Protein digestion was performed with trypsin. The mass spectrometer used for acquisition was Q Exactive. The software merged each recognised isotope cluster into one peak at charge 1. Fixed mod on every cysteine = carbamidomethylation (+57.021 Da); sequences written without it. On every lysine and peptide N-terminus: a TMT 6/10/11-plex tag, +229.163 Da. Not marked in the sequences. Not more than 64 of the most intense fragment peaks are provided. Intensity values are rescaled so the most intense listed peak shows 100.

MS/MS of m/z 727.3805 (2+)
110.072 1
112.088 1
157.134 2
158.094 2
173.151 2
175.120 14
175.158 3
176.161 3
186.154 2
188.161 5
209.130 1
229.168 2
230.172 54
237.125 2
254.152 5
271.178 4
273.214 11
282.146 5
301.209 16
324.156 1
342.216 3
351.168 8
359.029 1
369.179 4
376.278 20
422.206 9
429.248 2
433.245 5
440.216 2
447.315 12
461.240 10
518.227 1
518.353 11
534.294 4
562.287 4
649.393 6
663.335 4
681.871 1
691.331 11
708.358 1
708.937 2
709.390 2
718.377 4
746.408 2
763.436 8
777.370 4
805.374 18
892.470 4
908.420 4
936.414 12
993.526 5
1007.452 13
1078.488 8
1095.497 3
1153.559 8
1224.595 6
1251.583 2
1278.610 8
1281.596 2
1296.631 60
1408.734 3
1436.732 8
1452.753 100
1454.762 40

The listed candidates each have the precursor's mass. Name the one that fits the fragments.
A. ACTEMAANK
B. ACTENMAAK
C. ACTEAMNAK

B, sequence ACTENMAAK.

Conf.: 99%
Fragment annotation:
cleaved tag 230.172
a1 273.214
b1 301.209
y1 376.278
a2 433.245
y2 447.315
b2 461.240
y3 518.353
a3 534.294
b3 562.287
y4 649.393
a4 663.335
b4 691.331
parent-18^2 718.377
y5-17 746.408
y5 763.436
b5 805.374
a6 908.420
b6 936.414
y7 993.526
b7 1007.452
b8 1078.488
y8 1153.559